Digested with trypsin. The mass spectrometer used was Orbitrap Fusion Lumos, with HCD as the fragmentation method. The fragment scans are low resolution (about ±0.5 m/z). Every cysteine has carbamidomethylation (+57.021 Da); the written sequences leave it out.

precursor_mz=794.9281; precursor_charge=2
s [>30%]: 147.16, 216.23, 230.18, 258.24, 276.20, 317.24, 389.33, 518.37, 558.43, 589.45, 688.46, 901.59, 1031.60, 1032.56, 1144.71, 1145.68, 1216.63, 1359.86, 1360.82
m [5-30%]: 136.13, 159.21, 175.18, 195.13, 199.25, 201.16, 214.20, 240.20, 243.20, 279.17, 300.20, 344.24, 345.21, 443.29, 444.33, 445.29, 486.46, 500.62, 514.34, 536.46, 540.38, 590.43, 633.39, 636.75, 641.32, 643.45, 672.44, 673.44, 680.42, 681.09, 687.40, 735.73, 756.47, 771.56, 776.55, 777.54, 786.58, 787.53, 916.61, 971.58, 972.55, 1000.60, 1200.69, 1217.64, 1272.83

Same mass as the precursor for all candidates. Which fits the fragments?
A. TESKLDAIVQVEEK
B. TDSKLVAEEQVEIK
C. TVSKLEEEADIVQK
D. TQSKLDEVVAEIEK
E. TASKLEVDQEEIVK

The peptide is TQSKLDEVVAEIEK (D). Matched fragment ions of the b and y series: 3 for A, 4 for B, 5 for C, 24 for D and 4 for E.

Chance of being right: 0.99
Annotation:
- y1, 147.16
- b2, 230.18
- y2-H2O, 258.24
- y2, 276.20
- b3-NH3, 300.20
- b3, 317.24
- y3, 389.33
- b4, 445.29
- y4, 518.37
- b10++, 536.46
- b5-H2O, 540.38
- b5, 558.43
- y5, 589.45
- y5 iso1, 590.43
- b6, 673.44
- y12++, 680.42
- y6, 688.46
- y7, 787.53
- b8, 901.59
- y8, 916.61
- b9, 1000.60
- y9, 1031.60
- y9 iso1, 1032.56
- y10, 1144.71
- y10 iso1, 1145.68
- b11, 1200.69
- y11, 1272.83
- y12, 1359.86
- y12 iso1, 1360.82